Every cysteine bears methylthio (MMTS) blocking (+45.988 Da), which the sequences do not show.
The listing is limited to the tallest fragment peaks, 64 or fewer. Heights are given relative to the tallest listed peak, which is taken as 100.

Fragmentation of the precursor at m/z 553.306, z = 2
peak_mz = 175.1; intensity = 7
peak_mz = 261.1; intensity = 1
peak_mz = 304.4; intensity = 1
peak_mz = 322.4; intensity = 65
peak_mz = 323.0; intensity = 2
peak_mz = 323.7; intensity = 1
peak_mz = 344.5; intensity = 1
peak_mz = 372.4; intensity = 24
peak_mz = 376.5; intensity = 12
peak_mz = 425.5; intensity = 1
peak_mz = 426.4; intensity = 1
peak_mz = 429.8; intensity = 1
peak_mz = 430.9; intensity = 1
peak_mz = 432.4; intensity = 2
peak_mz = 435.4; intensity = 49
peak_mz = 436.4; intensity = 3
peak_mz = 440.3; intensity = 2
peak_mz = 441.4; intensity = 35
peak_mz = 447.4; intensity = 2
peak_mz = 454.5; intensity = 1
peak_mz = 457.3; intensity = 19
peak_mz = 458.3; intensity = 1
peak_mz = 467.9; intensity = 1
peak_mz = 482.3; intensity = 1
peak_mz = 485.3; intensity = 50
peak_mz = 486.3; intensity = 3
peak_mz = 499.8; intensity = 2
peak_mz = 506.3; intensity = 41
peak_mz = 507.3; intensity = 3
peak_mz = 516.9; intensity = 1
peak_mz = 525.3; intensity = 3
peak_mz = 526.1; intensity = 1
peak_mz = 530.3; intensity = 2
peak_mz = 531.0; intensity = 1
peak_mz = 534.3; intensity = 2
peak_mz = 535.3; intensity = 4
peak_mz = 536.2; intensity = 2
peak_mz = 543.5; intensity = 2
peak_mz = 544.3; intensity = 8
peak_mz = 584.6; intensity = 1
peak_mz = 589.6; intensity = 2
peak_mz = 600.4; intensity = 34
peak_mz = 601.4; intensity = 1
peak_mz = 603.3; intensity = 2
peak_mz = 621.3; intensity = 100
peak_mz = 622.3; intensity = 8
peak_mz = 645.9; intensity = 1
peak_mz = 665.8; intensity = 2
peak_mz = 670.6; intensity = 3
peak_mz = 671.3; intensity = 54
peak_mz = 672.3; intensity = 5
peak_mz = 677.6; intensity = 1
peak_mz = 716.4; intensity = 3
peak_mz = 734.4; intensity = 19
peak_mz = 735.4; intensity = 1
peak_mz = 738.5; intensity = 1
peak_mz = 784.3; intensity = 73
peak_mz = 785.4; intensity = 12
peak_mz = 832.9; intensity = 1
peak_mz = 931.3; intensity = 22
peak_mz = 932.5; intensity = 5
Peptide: (-17.03)-QIFLDALFR [very high, 99%]
Modifications: cyclisation to pyroglutamate on the N-terminus
Theoretical neutral mass: 1104.5968 Da
Backbone bonds with an ion: 7 of 8
Order not fixed by the main ion series: Q1-I2
Explained peaks:
  175.1 y1
  322.4 y2
  372.4 b3
  435.4 y3
  436.4 y3 isotope
  441.4 y7^2
  457.3 a4
  485.3 b4
  486.3 b4 isotope
  506.3 y4
  507.3 y4 isotope
  544.3 precursor-H2O^2
  600.4 b5
  601.4 b5 isotope
  603.3 y5-H2O
  621.3 y5
  622.3 y5 isotope
  671.3 b6
  672.3 b6 isotope
  716.4 y6-H2O
  734.4 y6
  735.4 y6 isotope
  784.3 b7
  785.4 b7 isotope
  931.3 b8
  932.5 b8 isotope

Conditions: The sample originates from Bemisia tabaci. The sample: material: whole adult insects; medium: cotton seedlings. Digest: trypsin. Mass spectrometer used: LTQ Orbitrap Velos. Fragment tolerance: 0.5 m/z.